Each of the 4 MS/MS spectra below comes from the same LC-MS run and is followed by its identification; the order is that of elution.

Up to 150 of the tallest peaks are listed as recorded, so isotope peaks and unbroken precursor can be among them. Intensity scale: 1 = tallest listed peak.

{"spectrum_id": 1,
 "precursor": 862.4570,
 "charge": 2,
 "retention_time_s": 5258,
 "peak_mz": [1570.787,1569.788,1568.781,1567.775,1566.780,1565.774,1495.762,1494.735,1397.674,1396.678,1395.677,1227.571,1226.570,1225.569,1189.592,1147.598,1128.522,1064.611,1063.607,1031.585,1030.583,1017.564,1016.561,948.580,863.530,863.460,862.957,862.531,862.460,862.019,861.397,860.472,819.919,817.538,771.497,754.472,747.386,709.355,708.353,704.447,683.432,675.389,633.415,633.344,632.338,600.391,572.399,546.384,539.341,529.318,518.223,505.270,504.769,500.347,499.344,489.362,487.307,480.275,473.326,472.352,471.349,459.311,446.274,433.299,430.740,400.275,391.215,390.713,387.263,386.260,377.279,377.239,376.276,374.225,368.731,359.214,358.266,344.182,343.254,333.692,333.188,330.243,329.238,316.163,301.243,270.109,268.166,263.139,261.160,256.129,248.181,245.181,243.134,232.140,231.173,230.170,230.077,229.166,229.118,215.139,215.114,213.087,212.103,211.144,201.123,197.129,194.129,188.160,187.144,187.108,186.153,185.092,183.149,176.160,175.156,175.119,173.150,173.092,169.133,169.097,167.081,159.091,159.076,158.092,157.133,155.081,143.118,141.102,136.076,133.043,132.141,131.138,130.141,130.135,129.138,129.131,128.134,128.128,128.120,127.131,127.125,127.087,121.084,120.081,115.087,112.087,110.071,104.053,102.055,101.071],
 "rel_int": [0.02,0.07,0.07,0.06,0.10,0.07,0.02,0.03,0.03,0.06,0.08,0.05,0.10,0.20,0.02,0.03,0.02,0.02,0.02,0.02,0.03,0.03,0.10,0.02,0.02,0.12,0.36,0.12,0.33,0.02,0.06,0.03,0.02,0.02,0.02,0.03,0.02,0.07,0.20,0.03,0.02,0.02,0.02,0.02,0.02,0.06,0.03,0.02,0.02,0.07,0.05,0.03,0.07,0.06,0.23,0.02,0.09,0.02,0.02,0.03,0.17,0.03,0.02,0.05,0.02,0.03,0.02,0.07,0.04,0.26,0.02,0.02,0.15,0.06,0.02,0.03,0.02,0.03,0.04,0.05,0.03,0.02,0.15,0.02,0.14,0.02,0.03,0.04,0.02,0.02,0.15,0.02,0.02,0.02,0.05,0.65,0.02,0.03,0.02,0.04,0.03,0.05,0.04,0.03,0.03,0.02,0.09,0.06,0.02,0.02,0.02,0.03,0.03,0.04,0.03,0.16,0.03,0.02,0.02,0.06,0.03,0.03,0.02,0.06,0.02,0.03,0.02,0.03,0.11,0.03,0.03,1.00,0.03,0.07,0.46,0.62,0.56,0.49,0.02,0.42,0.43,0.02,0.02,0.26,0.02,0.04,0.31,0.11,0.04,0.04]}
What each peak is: y1 175.119 | y2 232.140 | y3 333.188 | y4 446.274 | y6 708.353 | y10 1128.522 | y11 1225.569 | y13 1395.677 | b1 329.238 | b2 386.260 | b3 499.344 | b5 683.432 | b6 754.472 | b8 1016.561 | b9 1147.598 | y1-NH3 158.092 | y2-NH3 215.114 | y3-NH3 316.163 | a1 301.243 | a2 358.266 | a3 471.349 | parent^2 862.460 | int PSA 256.129 | int GLP 268.166 | int PSAFD 518.223 | Imm-M 104.053 | Imm-R-NH3 112.087 | Imm-F 120.081 | tag ion 230.170 | reporter ion 127.125 | reporter ion 127.131 | reporter ion 128.128 | reporter ion 128.134 | reporter ion 129.131 | reporter ion 129.138 | reporter ion 130.135 | reporter ion 130.141 | reporter ion 131.138 | Imm-F 13C 121.084 | reporter ion 13C 132.141 | tag ion 13C 231.173 | b1 13C 330.243 | b2 13C 387.263 | a3 13C 472.352 | b3 13C 500.347 | y6 13C 709.355 | parent^2 13C 862.957 | parent^2 13C2 863.460 | b8 13C 1017.564 | y11 13C 1226.570 | y11 13C2 1227.571 | y13 13C 1396.678 | y13 13C2 1397.674
Suggested sequence: (tmt)-VGLPSAFDMMLTGR [0.99]
Precursor error: -0.3 ppm; Bond coverage: 12 of 13; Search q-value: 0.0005; Order not shown by the fragments: F7-D8

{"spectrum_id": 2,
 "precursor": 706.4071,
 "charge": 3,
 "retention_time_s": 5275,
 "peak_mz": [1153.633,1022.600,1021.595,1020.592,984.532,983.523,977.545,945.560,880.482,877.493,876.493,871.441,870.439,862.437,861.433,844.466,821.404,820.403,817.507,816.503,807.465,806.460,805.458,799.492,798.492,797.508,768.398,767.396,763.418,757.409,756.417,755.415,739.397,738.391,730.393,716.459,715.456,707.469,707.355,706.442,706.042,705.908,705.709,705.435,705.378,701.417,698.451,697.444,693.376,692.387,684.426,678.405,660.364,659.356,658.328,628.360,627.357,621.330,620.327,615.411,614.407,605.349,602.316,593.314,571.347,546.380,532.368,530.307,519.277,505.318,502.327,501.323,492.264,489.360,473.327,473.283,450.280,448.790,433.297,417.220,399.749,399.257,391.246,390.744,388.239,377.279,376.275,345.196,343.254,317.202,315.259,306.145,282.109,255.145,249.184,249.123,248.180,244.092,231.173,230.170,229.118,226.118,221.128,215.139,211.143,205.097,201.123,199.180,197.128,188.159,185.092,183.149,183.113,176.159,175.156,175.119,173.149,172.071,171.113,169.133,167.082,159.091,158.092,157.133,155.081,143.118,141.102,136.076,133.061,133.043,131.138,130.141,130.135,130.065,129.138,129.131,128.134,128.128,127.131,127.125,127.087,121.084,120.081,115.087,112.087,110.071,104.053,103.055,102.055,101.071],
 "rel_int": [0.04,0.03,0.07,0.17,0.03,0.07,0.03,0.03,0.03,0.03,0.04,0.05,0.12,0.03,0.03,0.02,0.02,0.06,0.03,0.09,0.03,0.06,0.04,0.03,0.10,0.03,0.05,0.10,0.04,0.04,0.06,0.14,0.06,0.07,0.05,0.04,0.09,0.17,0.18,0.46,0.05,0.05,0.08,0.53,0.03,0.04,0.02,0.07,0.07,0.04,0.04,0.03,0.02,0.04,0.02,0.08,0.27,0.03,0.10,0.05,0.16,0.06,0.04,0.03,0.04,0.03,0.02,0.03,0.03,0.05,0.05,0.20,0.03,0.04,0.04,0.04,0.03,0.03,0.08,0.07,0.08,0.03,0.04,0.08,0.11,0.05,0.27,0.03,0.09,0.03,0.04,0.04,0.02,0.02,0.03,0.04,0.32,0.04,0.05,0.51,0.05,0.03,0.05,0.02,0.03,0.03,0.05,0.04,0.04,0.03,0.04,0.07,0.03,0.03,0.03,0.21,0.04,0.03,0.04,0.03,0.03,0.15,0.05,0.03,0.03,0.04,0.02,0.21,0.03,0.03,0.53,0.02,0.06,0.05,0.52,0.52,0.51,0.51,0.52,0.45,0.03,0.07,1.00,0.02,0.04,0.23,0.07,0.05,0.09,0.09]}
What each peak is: y1 175.119 | y4 417.220 | y5 530.307 | y6 627.357 | y7 755.415 | y8 870.439 | y9 983.523 | y9^2 492.264 | y11 1153.633 | b1 317.202 | b2 388.239 | b3 501.323 | b4 614.407 | b5 715.456 | b6 816.503 | b8 1020.592 | y1-NH3 158.092 | y7-NH3 738.391 | b5-H2O 697.444 | b6-H2O 798.492 | b7-H2O 945.560 | a3 473.327 | int TFG 306.145 | int AILT 399.257 | Imm-Q 101.071 | Imm-R-NH3 112.087 | Imm-F 120.081 | tag ion 230.170 | reporter ion 127.125 | reporter ion 127.131 | reporter ion 128.128 | reporter ion 128.134 | reporter ion 129.131 | reporter ion 129.138 | reporter ion 130.135 | reporter ion 130.141 | reporter ion 131.138 | Imm-F 13C 121.084 | tag ion 13C 231.173 | b3 13C 502.327 | b4 13C 615.411 | y6 13C 628.360 | b5-H2O 13C 698.451 | b5 13C 716.459 | y7-NH3 13C 739.397 | y7 13C 756.417 | b6-H2O 13C 799.492 | b6 13C 817.507 | y8 13C 871.441 | y9 13C 984.532 | b8 13C 1021.595 | b8 13C2 1022.600
Suggested sequence: (tmt)-SAILTTFGLLDQPLGNAR isolated at M+1 [0.99]
Bond coverage: 15 of 17; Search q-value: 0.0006; Order not shown by the fragments: G15-A17

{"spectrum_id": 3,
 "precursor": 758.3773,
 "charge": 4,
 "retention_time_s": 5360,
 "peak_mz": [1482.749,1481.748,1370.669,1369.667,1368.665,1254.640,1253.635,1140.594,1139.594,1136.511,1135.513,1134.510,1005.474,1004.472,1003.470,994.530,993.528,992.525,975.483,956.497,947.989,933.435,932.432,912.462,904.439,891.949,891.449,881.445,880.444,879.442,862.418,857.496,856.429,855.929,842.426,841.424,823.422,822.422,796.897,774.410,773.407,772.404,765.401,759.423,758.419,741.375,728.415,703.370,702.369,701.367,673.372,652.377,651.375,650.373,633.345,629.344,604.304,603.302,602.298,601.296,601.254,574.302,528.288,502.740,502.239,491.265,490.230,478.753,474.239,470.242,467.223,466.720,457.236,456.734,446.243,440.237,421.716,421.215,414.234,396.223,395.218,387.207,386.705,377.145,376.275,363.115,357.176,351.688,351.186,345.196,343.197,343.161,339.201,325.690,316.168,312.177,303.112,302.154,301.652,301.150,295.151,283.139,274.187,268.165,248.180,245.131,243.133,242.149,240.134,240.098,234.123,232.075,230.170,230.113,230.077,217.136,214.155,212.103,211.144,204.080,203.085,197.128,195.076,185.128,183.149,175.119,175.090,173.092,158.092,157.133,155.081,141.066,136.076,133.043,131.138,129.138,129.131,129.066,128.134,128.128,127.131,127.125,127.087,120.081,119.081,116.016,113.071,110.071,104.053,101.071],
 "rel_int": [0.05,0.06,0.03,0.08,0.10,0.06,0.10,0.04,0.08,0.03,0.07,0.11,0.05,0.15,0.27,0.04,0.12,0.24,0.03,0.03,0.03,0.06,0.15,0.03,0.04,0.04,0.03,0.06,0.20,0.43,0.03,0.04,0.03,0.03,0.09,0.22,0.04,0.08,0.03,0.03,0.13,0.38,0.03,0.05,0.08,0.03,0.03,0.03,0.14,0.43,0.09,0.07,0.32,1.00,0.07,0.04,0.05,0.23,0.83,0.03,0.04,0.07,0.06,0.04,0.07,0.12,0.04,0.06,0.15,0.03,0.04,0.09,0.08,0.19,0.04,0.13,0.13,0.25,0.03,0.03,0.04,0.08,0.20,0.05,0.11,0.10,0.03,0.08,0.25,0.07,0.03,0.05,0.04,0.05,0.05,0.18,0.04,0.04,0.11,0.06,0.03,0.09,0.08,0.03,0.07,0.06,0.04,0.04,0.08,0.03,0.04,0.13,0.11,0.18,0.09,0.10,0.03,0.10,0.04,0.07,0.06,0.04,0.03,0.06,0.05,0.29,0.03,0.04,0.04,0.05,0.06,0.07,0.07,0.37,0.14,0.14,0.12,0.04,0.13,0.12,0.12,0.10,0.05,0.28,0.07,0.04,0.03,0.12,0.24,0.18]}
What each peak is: y1 175.119 | y2 312.177 | y3 440.237 | y5 650.373 | y5^2 325.690 | y6 765.401 | y7 822.422 | y8 879.442 | y9 992.525 | y10 1139.594 | y11 1253.635 | y12 1368.665 | y13 1481.748 | y13^2 741.375 | y15^2 855.929 | y16^2 891.449 | y17^2 947.989 | b1 345.196 | b2 474.239 | b3 602.298 | b4 701.367 | b5 772.404 | b6 932.432 | b7 1003.470 | b8 1134.510 | y1-NH3 158.092 | y2-NH3 295.151 | y5-NH3 633.345 | y8-NH3 862.418 | y14-NH3^2 796.897 | a2 446.243 | a3 574.302 | a4 673.372 | a6 904.439 | int AT-H2O 155.081 | int LA-CO 157.133 | int AT 173.092 | int AM-CO 175.090 | int PI-CO 183.149 | int LA 185.128 | int AM 203.085 | int AC(cam)-CO 204.080 | int PI 211.144 | int TQ-H2O 212.103 | int QL-CO 214.155 | int ML-CO 217.136 | int DN 230.077 | int TQ 230.113 | int AC(cam) 232.075 | int QL 242.149 | int ML 245.131 | int ATQ-H2O 283.139 | int ATQ 301.150 | int AC(cam)A 303.112 | int AML 316.168 | int PIQ 339.201 | int LDN 343.161 | int TQL 343.197 | int EQV 357.176 | int C(cam)AM 363.115 | int DNF 377.145 | int AMLA 387.207 | int LATQ 414.234 | int LDNF 490.230 | Imm-Q 101.071 | Imm-M 104.053 | Imm-H 110.071 | Imm-F 120.081 | Imm-C(cam) 133.043 | tag ion 230.170 | reporter ion 127.125 | reporter ion 127.131 | reporter ion 128.128 | reporter ion 128.134 | reporter ion 129.131 | reporter ion 129.138 | reporter ion 131.138 | b3 13C 603.302 | b3 13C2 604.304 | y5 13C 651.375 | y5 13C2 652.377 | b4 13C 702.369 | b4 13C2 703.370 | b5 13C 773.407 | b5 13C2 774.410 | y7 13C 823.422 | y15^2 13C 856.429 | y8 13C 880.444 | y8 13C2 881.445 | y16^2 13C 891.949 | b6 13C 933.435 | y9 13C 993.528 | y9 13C2 994.530 | b7 13C 1004.472 | b7 13C2 1005.474 | b8 13C 1135.513 | b8 13C2 1136.511 | y10 13C 1140.594 | y11 13C 1254.640 | y12 13C 1369.667 | y12 13C2 1370.669 | y13 13C 1482.749
Suggested sequence: (tmt)-DEQVAC(cam)AMLATQLDNFLGGDPIQHR isolated at M+2 [0.99]
Bond coverage: 22 of 24; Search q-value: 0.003; Order not shown by the fragments: T11-Q12, P21-I22

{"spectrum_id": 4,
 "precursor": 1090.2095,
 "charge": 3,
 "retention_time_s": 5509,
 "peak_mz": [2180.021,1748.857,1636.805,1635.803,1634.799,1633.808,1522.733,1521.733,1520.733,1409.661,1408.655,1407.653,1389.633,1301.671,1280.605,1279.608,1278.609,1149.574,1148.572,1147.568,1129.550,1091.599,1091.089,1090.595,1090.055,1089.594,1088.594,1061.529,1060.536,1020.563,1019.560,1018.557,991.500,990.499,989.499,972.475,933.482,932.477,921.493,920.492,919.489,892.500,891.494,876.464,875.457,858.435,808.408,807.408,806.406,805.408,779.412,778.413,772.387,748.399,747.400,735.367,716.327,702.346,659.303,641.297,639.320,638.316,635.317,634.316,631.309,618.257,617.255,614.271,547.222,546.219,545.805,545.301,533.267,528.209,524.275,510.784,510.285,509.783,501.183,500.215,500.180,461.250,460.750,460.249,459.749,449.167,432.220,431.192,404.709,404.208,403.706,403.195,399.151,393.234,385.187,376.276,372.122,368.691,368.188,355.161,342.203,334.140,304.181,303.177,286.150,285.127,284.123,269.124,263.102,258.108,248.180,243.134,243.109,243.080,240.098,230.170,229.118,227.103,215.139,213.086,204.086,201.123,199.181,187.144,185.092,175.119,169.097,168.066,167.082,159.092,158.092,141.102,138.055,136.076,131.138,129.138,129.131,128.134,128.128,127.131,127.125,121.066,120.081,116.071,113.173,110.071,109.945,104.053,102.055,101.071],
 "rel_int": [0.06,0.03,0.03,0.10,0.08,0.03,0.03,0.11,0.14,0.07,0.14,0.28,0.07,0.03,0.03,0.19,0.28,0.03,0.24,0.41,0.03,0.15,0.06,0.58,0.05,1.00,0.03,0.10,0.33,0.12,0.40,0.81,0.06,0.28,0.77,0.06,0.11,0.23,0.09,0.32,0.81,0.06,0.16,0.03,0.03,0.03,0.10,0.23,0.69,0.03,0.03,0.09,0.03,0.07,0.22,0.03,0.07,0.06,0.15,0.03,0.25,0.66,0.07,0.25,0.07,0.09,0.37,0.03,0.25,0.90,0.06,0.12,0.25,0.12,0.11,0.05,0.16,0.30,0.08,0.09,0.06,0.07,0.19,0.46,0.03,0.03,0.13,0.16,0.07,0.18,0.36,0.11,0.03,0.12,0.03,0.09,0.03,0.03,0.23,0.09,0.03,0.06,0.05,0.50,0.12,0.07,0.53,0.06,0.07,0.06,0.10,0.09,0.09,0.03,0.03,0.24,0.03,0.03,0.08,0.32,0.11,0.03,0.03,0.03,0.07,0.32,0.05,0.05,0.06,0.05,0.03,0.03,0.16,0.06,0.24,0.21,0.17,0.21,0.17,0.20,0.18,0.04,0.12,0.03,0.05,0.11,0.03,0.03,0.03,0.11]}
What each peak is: y1 175.119 | y2 303.177 | y3 432.220 | y4 533.267 | y5 634.316 | y6 747.400 | y7 875.457 | y8 932.477 | y9 989.499 | y10 1060.536 | y11 1147.568 | y12 1278.609 | y13 1407.653 | y14 1520.733 | y15 1633.808 | y16 1748.857 | b1 393.234 | b2 524.275 | b3 638.316 | b4 735.367 | b5 806.406 | b6 919.489 | b7 1018.557 | b10 1301.671 | b13 1634.799 | y1-NH3 158.092 | y2-NH3 286.150 | y7-NH3 858.435 | y9-NH3 972.475 | y11-H2O 1129.550 | y13-H2O 1389.633 | a5 778.413 | a6 891.494 | int PA-CO 141.102 | int PA 169.097 | int PD-CO 185.092 | int LT-CO 187.144 | int DI-CO 201.123 | int PD 213.086 | int LT 215.139 | int DI 229.118 | int EQ-H2O 240.098 | int GGQ 243.109 | int IE 243.134 | int EQ 258.108 | int FD 263.102 | int APD 284.123 | int DAF 334.140 | int DII 342.203 | int APDA 355.161 | int PDAF 431.192 | int DAFD 449.167 | int PDAFD 546.219 | int PDAFDI 659.303 | Imm-Q 101.071 | Imm-E 102.055 | Imm-M 104.053 | Imm-F 120.081 | Imm-Y 136.076 | tag ion 230.170 | reporter ion 127.125 | reporter ion 127.131 | reporter ion 128.128 | reporter ion 128.134 | reporter ion 129.131 | reporter ion 129.138 | reporter ion 131.138 | int APD 13C 285.127 | y2 13C 304.181 | int PDAFD 13C 547.222 | y5 13C 635.317 | b3 13C 639.320 | y6 13C 748.399 | a5 13C 779.412 | b5 13C 807.408 | b5 13C2 808.408 | y7 13C 876.464 | a6 13C 892.500 | b6 13C 920.492 | b6 13C2 921.493 | y8 13C 933.482 | y9 13C 990.499 | y9 13C2 991.500 | b7 13C 1019.560 | b7 13C2 1020.563 | y11 13C 1148.572 | y11 13C2 1149.574 | y12 13C 1279.608 | y12 13C2 1280.605 | y13 13C 1408.655 | y13 13C2 1409.661 | y14 13C 1521.733 | y14 13C2 1522.733 | b13 13C 1635.803 | b13 13C2 1636.805
Suggested sequence: (tmt)-YMNPAIVAPDAFDIIEMSAGGQLTTEQR isolated at M+1 [0.99]
Bond coverage: 24 of 27; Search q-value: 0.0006; Order not shown by the fragments: A8-D10, A11-F12

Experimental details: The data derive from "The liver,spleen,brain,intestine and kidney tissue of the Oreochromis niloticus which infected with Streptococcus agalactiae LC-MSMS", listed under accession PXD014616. The sample was taken from Oreochromis niloticus niloticus. Nile tilapia were infected with a virulent Streptococcus agalactiae strain (HN016) or its attenuated passage-derived strain (YM001), alongside uninfected controls, to study how the pathogen causes acute meningitis. Host tissues were analysed by TMT-labelled quantitative proteomics with high-pH peptide fractionation. The sample: fraction: 10. Digest: trypsin. MS2 spectra: HCD, acquired on Q Exactive.